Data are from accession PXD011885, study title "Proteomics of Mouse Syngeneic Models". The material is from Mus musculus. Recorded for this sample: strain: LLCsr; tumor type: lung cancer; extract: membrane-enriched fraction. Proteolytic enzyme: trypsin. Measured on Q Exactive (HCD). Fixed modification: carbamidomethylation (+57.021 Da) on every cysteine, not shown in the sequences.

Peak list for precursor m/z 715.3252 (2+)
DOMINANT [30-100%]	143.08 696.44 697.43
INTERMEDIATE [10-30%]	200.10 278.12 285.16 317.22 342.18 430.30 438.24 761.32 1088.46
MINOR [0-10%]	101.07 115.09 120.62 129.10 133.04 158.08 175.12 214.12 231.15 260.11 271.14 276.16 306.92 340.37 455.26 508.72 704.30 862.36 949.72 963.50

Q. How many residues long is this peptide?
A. It has 15 residues.

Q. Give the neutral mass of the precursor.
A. Mass (neutral) 1428.636 Da, computed as (m/z − 1.00728) × 2.

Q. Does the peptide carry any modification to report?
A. Negative.

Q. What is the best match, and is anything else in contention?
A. AAAQPETGPGGSQCV
Confidence: 99%

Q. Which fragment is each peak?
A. 101.07 [imm(Q)] | 115.09 [a2] | 133.04 [imm(C(cam))] | 143.08 [b2] | 214.12 [b3] | 260.11 [y2-H2O] | 271.14 [int(AAQ)] | 278.12 [y2] | 342.18 [b4] | 704.30 [y7] | 761.32 [y8] | 862.36 [y9] | 1088.46 [y11]

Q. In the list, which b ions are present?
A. b2, b3 and b4.

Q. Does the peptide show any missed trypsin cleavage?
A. No.